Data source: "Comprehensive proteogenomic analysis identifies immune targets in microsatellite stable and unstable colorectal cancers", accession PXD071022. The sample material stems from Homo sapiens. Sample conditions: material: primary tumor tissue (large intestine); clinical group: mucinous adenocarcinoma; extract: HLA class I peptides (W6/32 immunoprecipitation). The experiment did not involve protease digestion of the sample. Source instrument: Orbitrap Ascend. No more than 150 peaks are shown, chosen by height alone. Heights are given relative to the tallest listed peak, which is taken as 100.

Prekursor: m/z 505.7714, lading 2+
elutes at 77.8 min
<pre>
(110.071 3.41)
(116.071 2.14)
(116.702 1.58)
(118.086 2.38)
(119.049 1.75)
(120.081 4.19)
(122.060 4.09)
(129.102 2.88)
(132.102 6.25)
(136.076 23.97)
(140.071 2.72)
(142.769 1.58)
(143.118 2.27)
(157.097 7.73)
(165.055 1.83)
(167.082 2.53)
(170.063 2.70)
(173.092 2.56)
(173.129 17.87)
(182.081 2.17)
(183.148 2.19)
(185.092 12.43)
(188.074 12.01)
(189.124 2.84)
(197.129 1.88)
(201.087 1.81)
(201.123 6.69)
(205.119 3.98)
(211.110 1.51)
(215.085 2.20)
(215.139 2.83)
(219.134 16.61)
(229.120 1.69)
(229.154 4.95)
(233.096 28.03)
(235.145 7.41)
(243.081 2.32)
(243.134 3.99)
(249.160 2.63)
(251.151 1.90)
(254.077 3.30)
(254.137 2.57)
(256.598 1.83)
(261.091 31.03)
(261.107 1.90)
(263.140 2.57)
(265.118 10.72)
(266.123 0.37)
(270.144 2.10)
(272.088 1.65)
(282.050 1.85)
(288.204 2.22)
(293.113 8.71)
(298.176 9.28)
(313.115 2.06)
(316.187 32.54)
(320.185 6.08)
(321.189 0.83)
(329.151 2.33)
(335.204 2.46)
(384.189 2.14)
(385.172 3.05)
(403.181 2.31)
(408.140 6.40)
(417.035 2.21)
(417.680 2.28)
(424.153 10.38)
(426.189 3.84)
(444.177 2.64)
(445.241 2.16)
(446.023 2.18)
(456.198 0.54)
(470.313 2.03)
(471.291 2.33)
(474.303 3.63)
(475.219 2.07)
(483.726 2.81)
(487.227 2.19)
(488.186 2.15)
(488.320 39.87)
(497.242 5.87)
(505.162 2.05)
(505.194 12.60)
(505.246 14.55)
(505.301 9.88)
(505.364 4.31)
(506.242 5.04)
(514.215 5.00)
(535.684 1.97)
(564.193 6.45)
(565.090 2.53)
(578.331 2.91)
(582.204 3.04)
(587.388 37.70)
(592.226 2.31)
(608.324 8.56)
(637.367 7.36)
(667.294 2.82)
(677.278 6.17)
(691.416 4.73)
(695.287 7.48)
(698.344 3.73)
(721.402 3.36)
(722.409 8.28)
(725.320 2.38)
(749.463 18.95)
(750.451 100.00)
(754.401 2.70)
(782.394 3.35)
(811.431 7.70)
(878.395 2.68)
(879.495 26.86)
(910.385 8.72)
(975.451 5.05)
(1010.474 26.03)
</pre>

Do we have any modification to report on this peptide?
Negative.

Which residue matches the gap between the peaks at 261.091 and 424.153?
Taking the difference yields 163.062, in agreement with tyrosine (Y), residue mass 163.063.

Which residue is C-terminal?
Leucine or isoleucine, i.e. L/I.

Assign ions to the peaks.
[(132.102, "y1 +I"), (288.204, "y2 +R"), (488.320, "y4 +IS"), (587.388, "y5 +V"), (750.451, "y6 +Y"), (879.495, "y7 +E"), (261.091, "b2 +ME"), (424.153, "b3 +Y"), (470.313, "y4-H2O"), (471.291, "y4-NH3"), (243.081, "b2-H2O"), (233.096, "a2"), (173.129, "internal-IS-CO"), (201.123, "internal-IS"), (235.145, "internal-YV-CO"), (263.140, "internal-YV"), (265.118, "internal-EY-CO"), (293.113, "internal-EY"), (136.076, "Imm-Y"), (266.123, "internal-EY-CO isotope")]

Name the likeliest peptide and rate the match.
MEYVISRI, probability 0.99